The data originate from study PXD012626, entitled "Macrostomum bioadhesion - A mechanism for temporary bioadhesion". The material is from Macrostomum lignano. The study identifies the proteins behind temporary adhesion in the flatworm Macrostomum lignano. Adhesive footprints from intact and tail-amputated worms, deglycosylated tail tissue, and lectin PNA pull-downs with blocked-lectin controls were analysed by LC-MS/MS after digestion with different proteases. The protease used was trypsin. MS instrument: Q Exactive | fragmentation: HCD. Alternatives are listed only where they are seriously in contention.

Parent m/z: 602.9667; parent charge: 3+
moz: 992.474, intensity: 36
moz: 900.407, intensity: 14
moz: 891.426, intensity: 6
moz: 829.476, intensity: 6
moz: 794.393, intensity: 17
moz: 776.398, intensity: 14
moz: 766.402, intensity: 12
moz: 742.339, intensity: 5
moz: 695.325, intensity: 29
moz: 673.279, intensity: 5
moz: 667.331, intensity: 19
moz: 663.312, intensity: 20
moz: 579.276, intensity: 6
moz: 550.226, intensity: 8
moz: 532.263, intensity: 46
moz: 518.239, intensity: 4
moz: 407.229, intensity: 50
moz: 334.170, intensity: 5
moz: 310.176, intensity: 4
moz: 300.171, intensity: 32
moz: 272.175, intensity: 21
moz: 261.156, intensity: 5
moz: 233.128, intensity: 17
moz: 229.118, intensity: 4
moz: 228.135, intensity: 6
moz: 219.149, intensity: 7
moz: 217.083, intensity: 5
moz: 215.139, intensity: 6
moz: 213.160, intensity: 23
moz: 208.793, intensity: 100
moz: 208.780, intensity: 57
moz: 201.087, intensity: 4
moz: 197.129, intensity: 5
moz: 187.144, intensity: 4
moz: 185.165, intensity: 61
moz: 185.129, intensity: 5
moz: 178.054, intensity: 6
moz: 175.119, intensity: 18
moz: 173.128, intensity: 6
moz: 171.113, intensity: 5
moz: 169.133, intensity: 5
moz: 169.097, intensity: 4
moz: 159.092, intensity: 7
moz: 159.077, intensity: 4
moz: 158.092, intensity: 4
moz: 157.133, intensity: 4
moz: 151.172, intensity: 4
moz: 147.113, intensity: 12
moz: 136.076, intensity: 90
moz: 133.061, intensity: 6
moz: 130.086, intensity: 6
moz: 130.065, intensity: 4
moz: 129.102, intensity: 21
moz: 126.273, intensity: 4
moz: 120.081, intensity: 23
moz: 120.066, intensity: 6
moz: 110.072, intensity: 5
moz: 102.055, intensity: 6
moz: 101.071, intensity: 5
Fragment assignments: [(120.081, "imm(F)"), (129.102, "y1-18"), (130.086, "y1-17"), (136.076, "imm(Y)"), (147.113, "y1"), (310.176, "y2"), (407.229, "y3"), (532.263, "b4"), (579.276, "y5"), (667.331, "a5"), (695.325, "b5"), (742.339, "y6"), (766.402, "a6"), (794.393, "b6"), (900.407, "y8")]
Best candidate: RFNNYVLGTYGDPYK
Est. probability: 99%
Monoisotopic mass: 1805.8737 Da | Bonds covered: 9 of 14 | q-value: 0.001 | Residues whose order the peaks leave open: R1-N4, G8-T9, G11-D12
Probably mixed in: VITDILC(+57.02)EGGK, 2+, precursor 602.82. Ions: b2 213.160, y3 261.156, y5 550.226, y6 663.312, y7 776.398, y8 891.426, y9 992.474